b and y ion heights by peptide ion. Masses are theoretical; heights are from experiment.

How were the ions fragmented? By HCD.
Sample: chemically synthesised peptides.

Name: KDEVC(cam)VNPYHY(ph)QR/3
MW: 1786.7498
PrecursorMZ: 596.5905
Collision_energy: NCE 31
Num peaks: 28
175.119 10 y1
244.129 12 b2
303.178 8 y2
316.639 6 b5(2+)
342.137 26 y4(2+)
366.173 6 b6(2+)
373.172 7 b3
423.195 11 b7(2+)
423.668 2 y5(2+)
472.195 77 y6(2+)
529.216 21 y7(2+)
546.207 41 y3
578.750 12 y8(2+)
621.782 2 b10(2+)
632.271 25 b5
658.766 40 y9(2+)
683.266 100 y4
708.300 29 y10(2+)
731.339 20 b6
772.821 24 y11(2+)
830.335 79 y12(2+)
845.382 42 b7
846.329 35 y5
943.382 87 y6
1057.425 27 y7
1105.498 7 b9
1156.494 8 y8
1316.524 6 y9

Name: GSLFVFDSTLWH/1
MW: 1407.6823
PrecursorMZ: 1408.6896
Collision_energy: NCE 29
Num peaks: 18
156.077 59 y1
258.145 15 b3
342.156 100 y2
405.213 30 b4
455.240 49 y3
504.282 48 b5
556.288 44 y4
643.320 85 y5
651.350 30 b6
758.347 37 y6
766.377 33 b7
853.409 21 b8
905.415 68 y7
954.457 27 b9
1004.484 26 y8
1067.541 18 b10
1151.552 18 y9
1253.620 42 b11

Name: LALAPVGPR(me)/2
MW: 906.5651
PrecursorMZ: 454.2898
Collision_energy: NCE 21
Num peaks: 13
185.128 28 b2
270.169 36 y5(2+)
298.213 35 b3
305.687 5 y6(2+)
343.209 4 y3
362.229 9 y7(2+)
369.250 30 b4
397.748 2 y8(2+)
442.277 2 y4
539.330 100 y5
610.367 25 y6
723.451 25 y7
794.488 5 y8

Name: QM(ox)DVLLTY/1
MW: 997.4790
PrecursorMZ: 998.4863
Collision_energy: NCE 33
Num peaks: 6
182.081 19 y1
276.101 56 b2
391.128 89 b3
490.197 100 b4
603.281 56 b5
817.412 11 b7

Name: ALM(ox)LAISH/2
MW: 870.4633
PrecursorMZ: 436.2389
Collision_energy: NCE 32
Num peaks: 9
156.077 82 y1
185.128 38 b2
243.109 100 y2
332.164 44 b3
356.193 28 y3
427.230 39 y4
445.248 7 b4
540.314 34 y5
687.349 33 y6

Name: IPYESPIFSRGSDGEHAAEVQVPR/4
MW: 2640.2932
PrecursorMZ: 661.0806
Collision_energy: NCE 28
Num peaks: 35
175.119 3 y1
211.144 16 b2
272.172 6 y2
371.240 6 y3
499.299 13 y4
503.250 6 b4
503.775 16 y9(2+)
590.282 3 b5
591.613 16 b16(3+)
596.807 19 y11(2+)
598.367 16 y5
615.292 16 b17(3+)
638.971 6 b18(3+)
681.985 10 b19(3+)
684.680 29 y19(3+)
713.691 42 y20(3+)
725.354 10 b13(2+)
726.347 6 y14(2+)
727.410 23 y6
756.705 61 y21(3+)
757.694 16 b21(3+)
798.447 48 y7
800.419 3 b7
804.398 6 y15(2+)
811.059 100 y22(3+)
818.386 13 b15(2+)
843.410 61 y23(3+)
847.914 3 y16(2+)
869.484 23 y8
886.916 3 b16(2+)
921.448 6 y17(2+)
1022.474 3 b19(2+)
1026.516 10 y19(2+)
1070.032 10 y20(2+)
1134.554 6 y21(2+)

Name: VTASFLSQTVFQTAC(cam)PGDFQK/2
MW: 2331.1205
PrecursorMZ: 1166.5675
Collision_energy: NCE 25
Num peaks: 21
275.171 5 y2
422.240 10 y3
506.261 5 b5
537.267 5 y4
619.345 12 b6
691.341 100 y6
834.436 4 b8
851.372 42 y7
922.409 23 y8
935.483 12 b9
1023.456 35 y9
1034.552 6 b10
1151.515 19 y10
1181.620 9 b11
1298.583 60 y11
1397.652 19 y12
1498.699 21 y13
1626.758 4 y14
1641.794 5 b15
1713.790 24 y15
1826.874 5 y16

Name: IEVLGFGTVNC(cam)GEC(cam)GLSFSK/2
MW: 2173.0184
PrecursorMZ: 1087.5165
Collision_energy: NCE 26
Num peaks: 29
147.113 4 y1
234.145 26 y2
243.134 67 b2
342.202 83 b3
381.213 20 y3
455.286 15 b4
468.245 56 y4
512.308 13 b5
581.329 4 y5
638.351 19 y6
659.376 19 b6
716.398 6 b7
798.381 24 y7
817.445 13 b8
831.866 9 y15(2+)
860.377 35 y16(2+)
916.919 46 y17(2+)
927.424 6 y8
966.453 20 y18(2+)
984.445 33 y9
1144.476 35 y10
1258.519 100 y11
1357.588 35 y12
1376.651 4 b13
1458.635 30 y13
1515.657 96 y14
1662.725 28 y15
1719.746 61 y16
1832.831 6 y17

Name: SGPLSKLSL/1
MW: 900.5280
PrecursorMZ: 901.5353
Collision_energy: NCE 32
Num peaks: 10
242.114 34 b3
332.218 4 y3
355.198 22 b4
442.230 46 b5
460.313 21 y4
547.345 19 y5
570.325 23 b6
683.409 100 b7
757.482 11 y7
770.441 34 b8